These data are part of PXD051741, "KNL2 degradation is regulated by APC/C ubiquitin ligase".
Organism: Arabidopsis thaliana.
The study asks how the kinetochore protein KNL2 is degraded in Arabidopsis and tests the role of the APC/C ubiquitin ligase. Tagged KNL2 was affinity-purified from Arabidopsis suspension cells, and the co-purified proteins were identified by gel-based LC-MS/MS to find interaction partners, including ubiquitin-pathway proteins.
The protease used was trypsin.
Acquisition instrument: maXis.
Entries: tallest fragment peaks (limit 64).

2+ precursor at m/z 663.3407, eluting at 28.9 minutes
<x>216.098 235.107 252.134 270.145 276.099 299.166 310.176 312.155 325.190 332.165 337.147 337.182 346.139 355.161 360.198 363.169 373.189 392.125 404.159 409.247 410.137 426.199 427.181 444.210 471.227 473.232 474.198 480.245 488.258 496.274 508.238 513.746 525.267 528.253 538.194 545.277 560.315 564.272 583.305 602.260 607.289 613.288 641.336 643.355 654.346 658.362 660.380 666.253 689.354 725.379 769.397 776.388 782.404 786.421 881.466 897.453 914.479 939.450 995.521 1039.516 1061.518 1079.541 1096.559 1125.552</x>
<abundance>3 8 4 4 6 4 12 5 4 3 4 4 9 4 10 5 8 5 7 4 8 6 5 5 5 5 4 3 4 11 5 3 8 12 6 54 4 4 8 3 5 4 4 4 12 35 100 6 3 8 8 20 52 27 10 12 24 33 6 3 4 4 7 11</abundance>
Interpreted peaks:
310.18  y2
409.25  y3
496.27  y4
583.31  y5
654.35  y6
725.38  y7
782.40  y8
881.47  y9
995.52  y10
1096.56  y11
444.21  b4
1079.54  y11-NH3
312.16  b3-H2O
426.20  b4-H2O
427.18  b4-NH3
525.27  b5-H2O
Interpretation: EVTNVGAASSVYK isolated at M+1
Assignment confidence: 90%
Mods: none
Formula: C57H93N15O21
Monoisotopic mass: 1323.6670 Da
Share of listed intensity explained: 24%
Residues whose order the peaks leave open: E1-V2, Y12-K13
Apparently also in the isolation window: DFM[Oxidation]QQIGQGQR (2+, m/z 662.31): y3 360.20, b3 410.14, y4 488.26, b4 538.19, y5 545.28, y6 658.36, b5 666.25, y7 786.42, y8 914.48, y9 1061.52